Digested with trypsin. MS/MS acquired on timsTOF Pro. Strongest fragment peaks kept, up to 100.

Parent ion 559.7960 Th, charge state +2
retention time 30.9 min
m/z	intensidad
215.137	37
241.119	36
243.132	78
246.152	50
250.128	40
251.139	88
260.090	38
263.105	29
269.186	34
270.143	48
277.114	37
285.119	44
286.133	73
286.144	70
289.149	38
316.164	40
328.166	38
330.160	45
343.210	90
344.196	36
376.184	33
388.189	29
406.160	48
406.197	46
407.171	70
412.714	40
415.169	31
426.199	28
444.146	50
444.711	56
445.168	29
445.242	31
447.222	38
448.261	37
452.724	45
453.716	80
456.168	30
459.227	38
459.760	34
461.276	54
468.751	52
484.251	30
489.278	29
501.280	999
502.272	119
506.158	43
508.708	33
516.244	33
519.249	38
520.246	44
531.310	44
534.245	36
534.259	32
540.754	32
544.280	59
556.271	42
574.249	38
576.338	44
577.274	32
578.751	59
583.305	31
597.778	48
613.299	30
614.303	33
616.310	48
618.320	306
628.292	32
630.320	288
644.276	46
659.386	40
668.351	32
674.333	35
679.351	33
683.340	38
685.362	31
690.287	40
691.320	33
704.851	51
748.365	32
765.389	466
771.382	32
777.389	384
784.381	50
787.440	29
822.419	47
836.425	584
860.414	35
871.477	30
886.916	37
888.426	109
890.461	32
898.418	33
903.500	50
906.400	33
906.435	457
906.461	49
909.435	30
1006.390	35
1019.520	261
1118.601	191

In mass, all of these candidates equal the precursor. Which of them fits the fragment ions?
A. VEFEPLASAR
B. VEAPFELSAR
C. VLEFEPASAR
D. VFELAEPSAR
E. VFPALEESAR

Answer: C (VLEFEPASAR).

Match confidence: 0.99
Peaks accounted for:
  246.152 y2
  501.280 y5
  251.139 y5^2
  630.320 y6
  777.389 y7
  906.435 y8
  453.716 y8^2
  1019.520 y9
  489.278 b4
  618.320 b5
  316.164 y3-NH3
  484.251 y5-NH3
  613.299 y6-NH3
  888.426 y8-H2O
  444.711 y8-H2O^2
  461.276 a4
  215.137 internal-LE-CO
  243.132 internal-LE
  406.160 internal-EFE
  519.249 internal-LEFE